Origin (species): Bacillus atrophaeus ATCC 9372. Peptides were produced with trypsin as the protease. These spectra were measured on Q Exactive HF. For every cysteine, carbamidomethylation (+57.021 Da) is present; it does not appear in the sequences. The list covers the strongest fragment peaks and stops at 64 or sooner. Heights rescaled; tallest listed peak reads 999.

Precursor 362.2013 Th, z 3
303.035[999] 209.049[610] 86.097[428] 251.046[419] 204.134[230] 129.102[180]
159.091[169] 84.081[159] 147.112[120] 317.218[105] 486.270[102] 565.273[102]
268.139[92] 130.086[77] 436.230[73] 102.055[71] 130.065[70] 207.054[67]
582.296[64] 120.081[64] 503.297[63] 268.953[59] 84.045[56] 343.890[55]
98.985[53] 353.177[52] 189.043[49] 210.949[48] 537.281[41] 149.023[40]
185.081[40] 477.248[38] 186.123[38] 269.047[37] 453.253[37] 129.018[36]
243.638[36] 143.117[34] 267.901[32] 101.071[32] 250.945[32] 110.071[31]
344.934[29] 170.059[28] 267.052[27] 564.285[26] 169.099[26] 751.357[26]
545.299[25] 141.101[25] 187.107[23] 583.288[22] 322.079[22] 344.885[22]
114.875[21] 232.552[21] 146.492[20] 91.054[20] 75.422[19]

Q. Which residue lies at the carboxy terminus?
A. Lysine, symbol K.

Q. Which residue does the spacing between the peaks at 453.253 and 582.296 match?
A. The gap is 129.043, which matches glutamate (E), residue mass 129.043.

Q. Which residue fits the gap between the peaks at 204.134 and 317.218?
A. The step is 113.084; leucine or isoleucine (L/I) has residue mass 113.084 and matches it.

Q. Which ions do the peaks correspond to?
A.
y1	147.112
y2	204.134
y3	317.218
y4	503.297
b4	453.253
b5	582.296
y1-18	129.102
y1-17	130.086
y2-18	186.123
y2-17	187.107
y4-17	486.270
y4-17^2	243.638
b2-17	268.139
b4-17	436.230
b5-18	564.285
b5-17	565.273
b6-17	751.357
a1	101.071
immonium E-18	84.045
immonium K-17	84.081
immonium L/I	86.097
immonium E	102.055
immonium W	159.091

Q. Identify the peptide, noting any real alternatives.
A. QRPAEWLGK, 99%

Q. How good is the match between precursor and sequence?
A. Computed m/z 362.2015, giving -0.4 ppm error.

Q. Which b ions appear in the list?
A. b4 and b5.

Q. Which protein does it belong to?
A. Cardiolipin synthase (BATR1942_16555, A0ABM5M1Y3), residues 385 to 393.

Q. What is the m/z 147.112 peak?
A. The ion observed at m/z 147.112 is y1. It represents the last residue (K), charge 1+.